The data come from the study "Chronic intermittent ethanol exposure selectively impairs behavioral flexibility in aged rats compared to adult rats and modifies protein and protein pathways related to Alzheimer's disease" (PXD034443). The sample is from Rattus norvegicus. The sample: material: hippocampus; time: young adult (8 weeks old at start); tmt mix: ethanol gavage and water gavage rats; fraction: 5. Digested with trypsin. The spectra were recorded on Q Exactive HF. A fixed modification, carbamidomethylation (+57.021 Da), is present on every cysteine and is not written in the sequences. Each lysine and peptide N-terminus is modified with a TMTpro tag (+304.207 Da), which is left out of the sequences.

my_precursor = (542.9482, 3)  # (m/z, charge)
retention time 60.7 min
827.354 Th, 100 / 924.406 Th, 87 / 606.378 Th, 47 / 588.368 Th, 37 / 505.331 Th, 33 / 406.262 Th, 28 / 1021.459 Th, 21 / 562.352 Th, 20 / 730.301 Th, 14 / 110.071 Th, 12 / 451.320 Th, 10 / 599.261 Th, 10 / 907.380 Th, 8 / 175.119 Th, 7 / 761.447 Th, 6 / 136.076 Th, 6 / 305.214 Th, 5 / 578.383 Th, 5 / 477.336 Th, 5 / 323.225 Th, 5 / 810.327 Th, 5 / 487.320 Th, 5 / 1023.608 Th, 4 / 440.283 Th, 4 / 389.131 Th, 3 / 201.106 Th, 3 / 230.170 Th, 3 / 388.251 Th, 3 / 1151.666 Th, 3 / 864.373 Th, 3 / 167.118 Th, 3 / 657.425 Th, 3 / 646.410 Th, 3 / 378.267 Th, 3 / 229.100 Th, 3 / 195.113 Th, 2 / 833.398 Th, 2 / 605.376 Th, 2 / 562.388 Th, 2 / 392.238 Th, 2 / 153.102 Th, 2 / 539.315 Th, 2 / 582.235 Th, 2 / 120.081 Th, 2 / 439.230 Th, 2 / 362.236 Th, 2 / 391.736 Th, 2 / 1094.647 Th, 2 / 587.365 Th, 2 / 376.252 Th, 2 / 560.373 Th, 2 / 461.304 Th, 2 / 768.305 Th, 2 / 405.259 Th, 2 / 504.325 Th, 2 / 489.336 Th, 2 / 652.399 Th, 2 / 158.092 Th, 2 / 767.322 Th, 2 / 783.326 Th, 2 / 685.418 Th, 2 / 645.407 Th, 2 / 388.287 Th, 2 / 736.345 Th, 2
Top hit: TVTPPPMCTYR (prob. 99%)
Formula: C65[13C]7H116N16[15N]2O20S2
Explained intensity: 78%
Observed mass: 1625.823 Da
Order not shown by the fragments: T9-Y10
Peak identities:
136.076 immonium Y
158.092 y1-NH3
167.118 internal PP-CO
175.119 y1
195.113 internal PP
201.106 internal PM-CO
229.100 internal PM
305.214 intact tag
378.267 a1
389.131 internal PMC
406.262 b1
439.230 y3
477.336 a2
487.320 b2-H2O
505.331 b2
578.383 a3
582.235 y4-NH3
588.368 b3-H2O
599.261 y4
606.378 b3
685.418 b4-H2O
730.301 y5
810.327 y6-NH3
827.354 y6
907.380 y7-NH3
924.406 y7
1021.459 y8